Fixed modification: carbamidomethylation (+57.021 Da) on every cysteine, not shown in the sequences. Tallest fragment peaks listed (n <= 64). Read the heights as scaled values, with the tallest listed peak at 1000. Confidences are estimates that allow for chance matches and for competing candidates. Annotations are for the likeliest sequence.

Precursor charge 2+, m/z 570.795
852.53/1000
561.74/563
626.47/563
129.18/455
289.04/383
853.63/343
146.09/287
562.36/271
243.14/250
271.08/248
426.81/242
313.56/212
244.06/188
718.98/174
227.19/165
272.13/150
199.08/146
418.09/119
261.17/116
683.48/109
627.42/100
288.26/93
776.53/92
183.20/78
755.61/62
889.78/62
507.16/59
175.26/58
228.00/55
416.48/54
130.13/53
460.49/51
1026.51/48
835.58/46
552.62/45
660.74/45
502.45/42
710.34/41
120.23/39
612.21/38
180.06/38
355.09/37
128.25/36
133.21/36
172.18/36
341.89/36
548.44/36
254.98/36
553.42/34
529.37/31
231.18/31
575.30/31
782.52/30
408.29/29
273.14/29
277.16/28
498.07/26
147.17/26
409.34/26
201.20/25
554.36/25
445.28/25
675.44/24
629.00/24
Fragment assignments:
- 175.26: y1 +R
- 288.26: y2 +L
- 416.48: y3 +Q
- 529.37: y4 +I
- 626.47: y5 +P
- 313.56: y5²⁺
- 755.61: y6 +E
- 852.53: y7 +P
- 426.81: y7²⁺
- 289.04: b2 +QC
- 612.21: b5 +PEP
- 418.09: y7-H2O²⁺
- 271.08: b2-H2O
- 261.17: a2
- 561.74: p-H2O²⁺
- 627.42: y5 M+1
- 853.63: y7 M+1
What it could be:
#1 QCPEPIQLR, probability 0.99
Mods: only the fixed ones; Elemental formula: C48H81N15O15S; Backbone bonds with an ion: 7 of 8; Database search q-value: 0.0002; Source protein: Catalase (katA, A0A1S1NVM4); Location: 461-469; Species: Methylorubrum extorquens

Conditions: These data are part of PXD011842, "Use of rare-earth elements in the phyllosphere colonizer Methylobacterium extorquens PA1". Material from Methylorubrum extorquens PA1 was analysed. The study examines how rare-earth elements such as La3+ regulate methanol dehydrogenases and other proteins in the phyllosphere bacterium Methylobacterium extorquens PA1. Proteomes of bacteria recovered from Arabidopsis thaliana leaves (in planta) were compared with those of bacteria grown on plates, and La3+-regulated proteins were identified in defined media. Conditions of this sample: strain: PA1; material: bacterial cells. Enzymatic digestion was performed using trypsin. The instrument was Orbitrap Fusion, and the fragmentation method was HCD. Fragment masses are of low resolution, good to about 0.5 m/z.